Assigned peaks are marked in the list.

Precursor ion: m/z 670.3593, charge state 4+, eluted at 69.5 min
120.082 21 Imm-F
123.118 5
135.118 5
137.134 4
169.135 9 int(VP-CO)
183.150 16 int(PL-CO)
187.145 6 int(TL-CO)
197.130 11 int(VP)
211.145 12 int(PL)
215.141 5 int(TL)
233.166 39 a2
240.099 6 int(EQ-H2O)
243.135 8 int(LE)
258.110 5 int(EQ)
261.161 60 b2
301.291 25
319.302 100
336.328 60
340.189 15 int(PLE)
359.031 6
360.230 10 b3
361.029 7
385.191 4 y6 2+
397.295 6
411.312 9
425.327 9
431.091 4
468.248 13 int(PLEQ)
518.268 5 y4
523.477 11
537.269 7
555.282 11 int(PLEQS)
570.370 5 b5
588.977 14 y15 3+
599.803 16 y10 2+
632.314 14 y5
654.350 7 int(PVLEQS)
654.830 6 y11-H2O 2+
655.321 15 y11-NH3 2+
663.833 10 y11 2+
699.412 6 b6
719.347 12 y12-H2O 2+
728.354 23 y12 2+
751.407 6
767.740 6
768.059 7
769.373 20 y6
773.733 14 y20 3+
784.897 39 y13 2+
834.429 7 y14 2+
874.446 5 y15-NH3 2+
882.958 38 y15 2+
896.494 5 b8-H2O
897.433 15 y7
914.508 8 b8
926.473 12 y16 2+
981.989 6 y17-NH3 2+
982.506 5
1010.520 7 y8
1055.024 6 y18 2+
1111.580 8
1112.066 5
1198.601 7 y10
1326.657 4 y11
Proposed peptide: FLVPLEQSPVLEQSTLQHNNQTR (prob. 0.99)
Mods: none | Intensity explained: 66% | Backbone bonds with an ion: 16 of 22 | Precursor neutral mass: 2677.408 Da | Order taken from the database: F1-L2, P4-L5, S14-T15, N20-R23

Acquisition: Taxonomy: Homo sapiens. Proteins were cut into peptides with trypsin. The spectra were recorded with HCD fragmentation.